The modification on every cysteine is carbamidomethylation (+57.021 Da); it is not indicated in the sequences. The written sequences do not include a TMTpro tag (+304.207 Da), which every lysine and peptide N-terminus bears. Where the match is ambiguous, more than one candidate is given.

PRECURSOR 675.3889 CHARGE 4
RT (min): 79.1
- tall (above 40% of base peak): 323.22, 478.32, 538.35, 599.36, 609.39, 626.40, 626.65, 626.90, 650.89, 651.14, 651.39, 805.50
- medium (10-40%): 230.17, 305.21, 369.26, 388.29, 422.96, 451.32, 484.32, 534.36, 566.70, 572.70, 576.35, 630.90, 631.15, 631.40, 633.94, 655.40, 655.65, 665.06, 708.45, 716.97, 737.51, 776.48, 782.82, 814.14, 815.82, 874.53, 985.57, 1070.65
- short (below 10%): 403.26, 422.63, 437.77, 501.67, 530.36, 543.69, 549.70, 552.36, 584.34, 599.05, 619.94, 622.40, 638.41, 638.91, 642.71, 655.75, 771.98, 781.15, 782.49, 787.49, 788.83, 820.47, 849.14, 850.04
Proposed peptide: KPKPS[Phospho]PVS[Phospho]PVASK
P(correct): 98%
Modifications: phosphorylation on S5 and phosphorylation on S8; Molecular formula: C92[13C]28H206N20[15N]8O35P2; Calculated mass: 2697.5378 Da; Precursor error: -4.2 ppm; Precursor neutral mass: 2697.526 Da
Assigned peaks:
451.32: y1
538.35: y2
609.39: y3
708.45: y4
805.50: y5
403.26: y5^2+
737.51: b1
369.26: b1^2+
633.94: b3^2+
422.96: b3^3+
576.35: b7^3+
787.49: y5-H2O
874.53: y6-H3PO4
437.77: y6-H3PO4^2+
1070.65: y8-H3PO4
716.97: b5-H3PO4^2+
650.89: precursor-H3PO4^4+
305.21: cleaved tag
651.14: precursor-H3PO4^4+ isotope
651.39: precursor-H3PO4^4+ 2nd isotope

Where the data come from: Recorded for this sample: fraction: 1. Digestion of the proteins employed trypsin. Fragmentation | HCD.